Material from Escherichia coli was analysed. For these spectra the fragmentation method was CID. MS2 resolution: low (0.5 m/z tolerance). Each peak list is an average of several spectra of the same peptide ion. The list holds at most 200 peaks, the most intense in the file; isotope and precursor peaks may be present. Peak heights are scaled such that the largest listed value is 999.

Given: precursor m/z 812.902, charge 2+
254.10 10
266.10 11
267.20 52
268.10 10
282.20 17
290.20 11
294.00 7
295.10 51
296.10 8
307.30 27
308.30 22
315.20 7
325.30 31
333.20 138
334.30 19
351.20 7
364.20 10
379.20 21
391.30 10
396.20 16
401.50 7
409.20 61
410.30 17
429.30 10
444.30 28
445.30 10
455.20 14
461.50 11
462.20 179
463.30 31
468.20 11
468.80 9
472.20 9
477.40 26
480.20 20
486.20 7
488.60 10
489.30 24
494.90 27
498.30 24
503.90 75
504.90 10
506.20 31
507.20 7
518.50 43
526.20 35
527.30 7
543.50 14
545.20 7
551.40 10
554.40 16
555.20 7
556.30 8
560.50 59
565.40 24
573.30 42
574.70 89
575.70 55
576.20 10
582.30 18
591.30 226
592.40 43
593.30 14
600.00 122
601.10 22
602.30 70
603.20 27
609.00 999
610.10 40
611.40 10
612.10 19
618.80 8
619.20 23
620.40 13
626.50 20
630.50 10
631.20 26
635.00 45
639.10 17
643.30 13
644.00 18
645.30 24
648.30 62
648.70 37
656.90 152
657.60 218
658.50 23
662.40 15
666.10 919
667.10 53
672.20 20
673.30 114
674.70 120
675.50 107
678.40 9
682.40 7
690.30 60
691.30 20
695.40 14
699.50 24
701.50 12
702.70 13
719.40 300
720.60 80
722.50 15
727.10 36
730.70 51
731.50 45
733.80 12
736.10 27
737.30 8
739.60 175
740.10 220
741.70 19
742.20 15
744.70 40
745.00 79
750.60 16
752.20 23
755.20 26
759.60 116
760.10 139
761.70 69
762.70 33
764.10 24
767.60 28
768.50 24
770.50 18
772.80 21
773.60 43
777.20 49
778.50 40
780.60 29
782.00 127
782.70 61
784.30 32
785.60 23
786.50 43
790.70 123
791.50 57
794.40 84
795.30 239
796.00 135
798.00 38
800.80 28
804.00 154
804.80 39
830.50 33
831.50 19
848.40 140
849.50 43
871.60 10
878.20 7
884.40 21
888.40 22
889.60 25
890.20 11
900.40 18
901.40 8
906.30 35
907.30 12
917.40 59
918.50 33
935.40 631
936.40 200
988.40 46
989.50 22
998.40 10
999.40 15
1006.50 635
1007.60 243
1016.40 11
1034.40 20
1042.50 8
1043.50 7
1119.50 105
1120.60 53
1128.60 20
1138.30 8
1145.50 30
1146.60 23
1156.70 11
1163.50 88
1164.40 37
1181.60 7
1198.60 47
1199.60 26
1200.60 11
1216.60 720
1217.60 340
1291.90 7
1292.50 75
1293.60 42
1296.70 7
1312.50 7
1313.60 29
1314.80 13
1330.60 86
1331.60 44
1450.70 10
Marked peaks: 333.20 is y3 +GTR, 462.20 is y4 +E, 591.30 is y5 +E, 719.40 is y6 +K, 848.40 is y7 +E, 935.40 is y8 +S, 1006.50 is y9 +A, 1119.50 is y10 +I, 1216.60 is y11 +P, 609.00 is y11++, 1330.60 is y12 +N, 666.10 is y12++, 739.60 is y13++ +F, 295.10 is b2 +FF, 409.20 is b3 +N, 506.20 is b4 +P, 690.30 is b6 +IA, 1163.50 is b10, 444.30 is y4-H2O, 573.30 is y5-H2O, 830.50 is y7-H2O, 917.40 is y8-H2O, 1198.60 is y11-H2O, 600.00 is y11-H2O++, 1313.60 is y12-NH3, 656.90 is y12-H2O++, 489.30 is b4-NH3, 602.30 is b5-NH3, 673.30 is b6-NH3, 888.40 is b8-H2O, 1145.50 is b10-H2O, 267.20 is a2, 804.00 is p-H2O++, 410.30 is b3 isotope, 445.30 is y4-H2O isotope, 463.30 is y4 isotope, 507.20 is b4 isotope, 592.40 is y5 isotope, 603.20 is b5-NH3 isotope, 691.30 is b6 isotope, 720.60 is y6 isotope, 831.50 is y7-H2O isotope, 849.50 is y7 isotope, 936.40 is y8 isotope, 1007.60 is y9 isotope, 1120.60 is y10 isotope, 1164.40 is b10 isotope, 1217.60 is y11 isotope
Best hit: FFNPIASEKEEGTR
Confidence in the match: 0.99
Alternatives: none found
Mods: none
Formula: C72H109N19O24
Calculated monoisotopic mass: 1623.7893 Da
From protein: Small ribosomal subunit protein bS16 (rpsP, P0A7T3)
Location: 38-51
Protein's organism: Escherichia coli
Stretches of unproven order: G12-R14